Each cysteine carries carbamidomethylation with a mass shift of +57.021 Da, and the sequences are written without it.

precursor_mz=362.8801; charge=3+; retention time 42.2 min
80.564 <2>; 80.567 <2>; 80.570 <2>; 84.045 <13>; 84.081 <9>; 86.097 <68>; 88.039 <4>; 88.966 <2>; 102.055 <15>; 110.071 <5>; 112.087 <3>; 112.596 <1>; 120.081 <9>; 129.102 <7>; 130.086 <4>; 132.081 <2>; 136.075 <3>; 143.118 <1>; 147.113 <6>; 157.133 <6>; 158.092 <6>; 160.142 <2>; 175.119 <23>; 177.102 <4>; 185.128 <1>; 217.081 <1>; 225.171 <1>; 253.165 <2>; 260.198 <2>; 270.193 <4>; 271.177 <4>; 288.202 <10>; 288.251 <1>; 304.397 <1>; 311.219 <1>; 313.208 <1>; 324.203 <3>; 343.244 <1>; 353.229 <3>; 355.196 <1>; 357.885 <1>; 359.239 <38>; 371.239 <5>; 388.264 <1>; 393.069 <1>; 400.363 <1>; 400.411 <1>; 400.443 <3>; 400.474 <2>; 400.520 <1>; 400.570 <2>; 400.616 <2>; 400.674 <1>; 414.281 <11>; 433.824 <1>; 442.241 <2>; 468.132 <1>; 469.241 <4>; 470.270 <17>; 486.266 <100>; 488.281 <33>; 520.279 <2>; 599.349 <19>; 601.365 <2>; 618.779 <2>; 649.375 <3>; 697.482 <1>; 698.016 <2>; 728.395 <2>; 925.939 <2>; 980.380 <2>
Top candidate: RLTDLEALR, 99%
Chemical formula: C46H83N15O15
Explained intensity: 76%
Bond coverage: 7 of 8
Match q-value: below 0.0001
Residues whose order the peaks leave open: R1-L2
Marked peaks: {"y1": 175.12, "y2": 288.20, "y3": 359.24, "y4": 488.28, "y5": 601.37, "b2": 270.19, "b3": 371.24, "b4": 486.27, "b5": 599.35, "b6": 728.40, "y1-NH3": 158.09, "y2-NH3": 271.18, "y4-H2O": 470.27, "b2-NH3": 253.17, "b3-H2O": 353.23, "b4-NH3": 469.24, "a3": 343.24, "int(AL-CO)": 157.13, "int(AL)": 185.13, "int(TD)": 217.08, "immonium E-H2O": 84.05, "immonium L/I": 86.10, "immonium D": 88.04, "immonium E": 102.06, "immonium R-NH3": 112.09}

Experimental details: Sample source (organism): Schistosoma mansoni. Sample conditions: material: esophageal fragment of adult worm; time: adult, 45 days after mouse infection. Enzymatic digestion was performed using trypsin. Note that the instrument was Q Exactive HF.